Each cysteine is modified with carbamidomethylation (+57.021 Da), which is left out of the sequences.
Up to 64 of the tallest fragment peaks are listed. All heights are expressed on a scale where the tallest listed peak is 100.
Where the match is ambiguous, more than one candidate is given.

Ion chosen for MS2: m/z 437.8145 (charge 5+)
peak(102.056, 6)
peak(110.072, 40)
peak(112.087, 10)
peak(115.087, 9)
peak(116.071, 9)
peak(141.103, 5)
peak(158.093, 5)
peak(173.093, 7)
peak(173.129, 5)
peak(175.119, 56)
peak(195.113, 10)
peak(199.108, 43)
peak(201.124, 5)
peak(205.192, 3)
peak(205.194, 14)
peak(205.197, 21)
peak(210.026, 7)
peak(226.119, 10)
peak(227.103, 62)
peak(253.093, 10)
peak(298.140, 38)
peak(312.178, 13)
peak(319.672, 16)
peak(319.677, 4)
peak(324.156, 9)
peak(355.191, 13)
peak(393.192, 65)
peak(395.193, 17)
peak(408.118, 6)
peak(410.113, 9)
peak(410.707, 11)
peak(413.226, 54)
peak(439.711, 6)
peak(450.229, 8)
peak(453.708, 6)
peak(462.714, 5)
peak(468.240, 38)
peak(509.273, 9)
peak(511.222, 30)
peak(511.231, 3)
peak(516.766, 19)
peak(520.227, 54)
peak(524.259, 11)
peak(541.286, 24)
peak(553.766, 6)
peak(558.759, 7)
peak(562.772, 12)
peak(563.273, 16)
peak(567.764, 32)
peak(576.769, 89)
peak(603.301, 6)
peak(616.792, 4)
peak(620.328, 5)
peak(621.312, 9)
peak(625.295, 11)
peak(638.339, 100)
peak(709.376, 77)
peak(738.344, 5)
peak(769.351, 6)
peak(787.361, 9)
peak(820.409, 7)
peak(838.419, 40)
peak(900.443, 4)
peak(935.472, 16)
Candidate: EERKEDHDLPPEAPQTHR at M+1
How sure: 90%
Modified residues: none
Theoretical neutral mass: 2183.0356 Da
Backbone bonds with an ion: 12 of 17
Protein match: Autism susceptibility gene 2 protein (AUTS2, Q8WXX7)
Residues: 984-1001
Organism: Homo sapiens
Observed mass: 2184.036 Da (M+1 peak)
Residues the ladder does not order: E1-D6
Peak annotations:
mz,ion
102.06,a1
110.07,immonium H
112.09,immonium R-NH3
158.09,y1-NH3
175.12,y1
195.11,PP internal
199.11,PE-CO internal
226.12,PQ internal
227.10,PE internal
253.09,DH internal
298.14,PEA internal
312.18,y2
319.67,y5++
324.16,PPE internal
355.19,y6++
395.19,PPEA internal
410.71,y7-H2O++
413.23,y3
453.71,b7-H2O++
462.71,b7++
468.24,y8++
511.22,b8-H2O++
516.77,y9++
520.23,b8++
524.26,y4-NH3
541.29,y4
567.76,b9-H2O++
576.77,b9++
620.33,y5-H2O
621.31,y5-NH3
625.30,b10++
638.34,y5
709.38,y6
738.34,b12++
769.35,b6-H2O
787.36,b6
820.41,y7-H2O
838.42,y7
935.47,y8

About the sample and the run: The sample under study is from Homo sapiens. Sample conditions: strain: U2OS; material: cells; method: Q Exactive HF; fraction: F1. The digesting enzyme was trypsin. The fragments were produced by HCD.